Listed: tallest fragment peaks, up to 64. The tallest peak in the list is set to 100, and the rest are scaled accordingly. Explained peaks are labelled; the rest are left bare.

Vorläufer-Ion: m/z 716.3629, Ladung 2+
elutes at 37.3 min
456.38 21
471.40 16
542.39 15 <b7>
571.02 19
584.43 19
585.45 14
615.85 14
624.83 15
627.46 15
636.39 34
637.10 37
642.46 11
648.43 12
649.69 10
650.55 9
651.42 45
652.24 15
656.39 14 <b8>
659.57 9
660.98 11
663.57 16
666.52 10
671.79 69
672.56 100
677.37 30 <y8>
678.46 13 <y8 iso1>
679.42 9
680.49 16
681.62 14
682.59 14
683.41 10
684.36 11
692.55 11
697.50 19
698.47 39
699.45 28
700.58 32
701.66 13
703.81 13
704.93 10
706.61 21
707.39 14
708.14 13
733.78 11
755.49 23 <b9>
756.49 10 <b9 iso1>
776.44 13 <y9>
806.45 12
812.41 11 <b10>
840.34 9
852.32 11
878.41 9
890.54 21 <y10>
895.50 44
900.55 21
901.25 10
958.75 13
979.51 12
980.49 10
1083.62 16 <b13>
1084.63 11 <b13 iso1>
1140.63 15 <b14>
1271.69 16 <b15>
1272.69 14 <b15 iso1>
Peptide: AGATAGLNVGSLAGMAA, very likely
Mods: none
Monoisotopic mass: 1430.7188 Da
Mass error: -5.2 ppm
Cleavages seen: 7 of 16
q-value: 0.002
Source protein: CUGBP Elav-like family member 1 (CELF1, Q92879)
Protein's organism: Homo sapiens
Measured neutral mass: 1430.711 Da
Peptide ends: one end was not made by the enzyme
Residues the ladder does not order: A1-L7, S11-A13

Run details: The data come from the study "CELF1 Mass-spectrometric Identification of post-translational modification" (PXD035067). The sample analysed here came from Homo sapiens. Sample conditions: strain: MCF-10A; material: cells, GFP-CELF1 immunoprecipitate gel band; genotype: overexpression of GFP-tagged wild-type CELF1; extract: chymotrypsin digest. Peptides were generated by digestion with chymotrypsin. Which instrument and fragmentation? Orbitrap Fusion Lumos and CID. MS2 resolution: low (0.5 m/z tolerance).